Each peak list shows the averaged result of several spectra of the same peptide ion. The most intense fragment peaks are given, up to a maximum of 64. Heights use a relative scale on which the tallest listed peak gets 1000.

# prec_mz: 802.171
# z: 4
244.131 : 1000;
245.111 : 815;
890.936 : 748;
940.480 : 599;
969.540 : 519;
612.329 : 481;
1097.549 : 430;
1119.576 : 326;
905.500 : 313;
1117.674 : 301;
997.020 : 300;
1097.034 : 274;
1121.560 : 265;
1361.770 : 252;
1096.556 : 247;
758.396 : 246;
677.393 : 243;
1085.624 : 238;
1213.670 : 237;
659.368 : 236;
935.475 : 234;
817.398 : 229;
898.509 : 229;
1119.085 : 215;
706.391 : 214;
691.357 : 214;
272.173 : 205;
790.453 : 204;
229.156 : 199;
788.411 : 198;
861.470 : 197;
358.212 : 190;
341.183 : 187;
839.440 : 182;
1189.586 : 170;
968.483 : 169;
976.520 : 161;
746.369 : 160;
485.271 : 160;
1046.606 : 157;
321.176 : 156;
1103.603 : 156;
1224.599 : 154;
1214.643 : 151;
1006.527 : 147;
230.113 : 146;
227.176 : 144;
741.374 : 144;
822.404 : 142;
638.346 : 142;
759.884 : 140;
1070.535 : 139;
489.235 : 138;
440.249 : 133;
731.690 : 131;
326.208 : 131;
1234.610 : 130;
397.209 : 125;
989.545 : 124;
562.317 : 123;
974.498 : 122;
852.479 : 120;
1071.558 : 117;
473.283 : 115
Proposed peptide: KVSLELGGNAPFIVFDDADLDKAVEGALSSK (confidence 0.90)
Modifications: none
Matched intensity: 34%
Bonds covered: 14 of 30
Order taken from the database: K1-N9, D17-D21, G26-L28, S29-K31
Fragment matches: 321.176 -> y3, 562.317 -> y6, 691.357 -> y7, 790.453 -> y8, 861.470 -> y9, 989.545 -> y10, 759.884 -> y15(2+), 817.398 -> y16(2+), 890.936 -> y17(2+), 940.480 -> y18(2+), 997.020 -> y19(2+), 1070.535 -> y20(2+), 1119.085 -> y21(2+), 746.369 -> y21(3+), 898.509 -> b9, 969.540 -> b10, 485.271 -> b10(2+), 1213.670 -> b12, 358.212 -> int PFI, 1119.576 -> y21(2+) 13C

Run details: Sample origin: Escherichia coli. The experiment used HCD for fragmentation.